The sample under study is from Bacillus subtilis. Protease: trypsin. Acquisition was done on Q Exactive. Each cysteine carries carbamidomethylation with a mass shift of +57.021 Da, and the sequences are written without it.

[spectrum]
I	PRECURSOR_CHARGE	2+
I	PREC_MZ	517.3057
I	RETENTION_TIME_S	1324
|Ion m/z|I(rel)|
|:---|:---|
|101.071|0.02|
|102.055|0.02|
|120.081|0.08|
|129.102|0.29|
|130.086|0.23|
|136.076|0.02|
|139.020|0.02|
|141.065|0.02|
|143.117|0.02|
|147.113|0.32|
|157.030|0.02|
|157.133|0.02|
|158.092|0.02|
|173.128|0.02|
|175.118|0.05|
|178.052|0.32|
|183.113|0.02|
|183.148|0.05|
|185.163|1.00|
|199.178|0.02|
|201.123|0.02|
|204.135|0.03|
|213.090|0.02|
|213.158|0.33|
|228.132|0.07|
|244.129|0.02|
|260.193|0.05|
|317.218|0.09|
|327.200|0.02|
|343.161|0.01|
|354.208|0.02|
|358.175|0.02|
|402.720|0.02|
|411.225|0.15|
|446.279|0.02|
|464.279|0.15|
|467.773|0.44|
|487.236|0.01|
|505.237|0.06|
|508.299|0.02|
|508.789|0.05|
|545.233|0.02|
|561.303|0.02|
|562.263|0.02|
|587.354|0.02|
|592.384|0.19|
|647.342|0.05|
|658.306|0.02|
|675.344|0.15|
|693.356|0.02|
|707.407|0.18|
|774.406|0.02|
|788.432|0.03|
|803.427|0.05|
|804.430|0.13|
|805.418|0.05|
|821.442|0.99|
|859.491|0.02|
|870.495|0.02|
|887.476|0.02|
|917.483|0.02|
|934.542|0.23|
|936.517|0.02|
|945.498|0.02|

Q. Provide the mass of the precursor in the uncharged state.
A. 1032.597 Da, where the mass equals 2 times (m/z − 1.00728).

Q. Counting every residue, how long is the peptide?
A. It has 9 residues.

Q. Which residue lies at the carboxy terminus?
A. Lysine, written K.

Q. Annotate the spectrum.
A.
* 147.113 = y_1
* 260.193 = y_2
* 317.218 = y_3
* 464.279 = y_4
* 592.384 = y_5
* 707.407 = y_6
* 354.208 = y_6++
* 821.442 = y_7
* 411.225 = y_7++
* 934.542 = y_8
* 467.773 = y_8++
* 213.158 = b_2
* 327.200 = b_3
* 774.406 = b_7
* 887.476 = b_8
* 129.102 = y_1-H2O
* 130.086 = y_1-NH3
* 803.427 = y_7-H2O
* 804.430 = y_7-NH3
* 402.720 = y_7-NH3++
* 185.163 = a_2
* 508.299 = parent-H2O++
* 508.789 = parent-NH3++
* 228.132 = internal LN
* 244.129 = internal DK
* 343.161 = internal LND
* 505.237 = internal NDKF
* 120.081 = imm F

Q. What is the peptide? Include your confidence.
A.
  VLNDKFGIK (prob. 99%)

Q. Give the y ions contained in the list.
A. y1, y2, y3, y4, y5, y6, y7 and y8.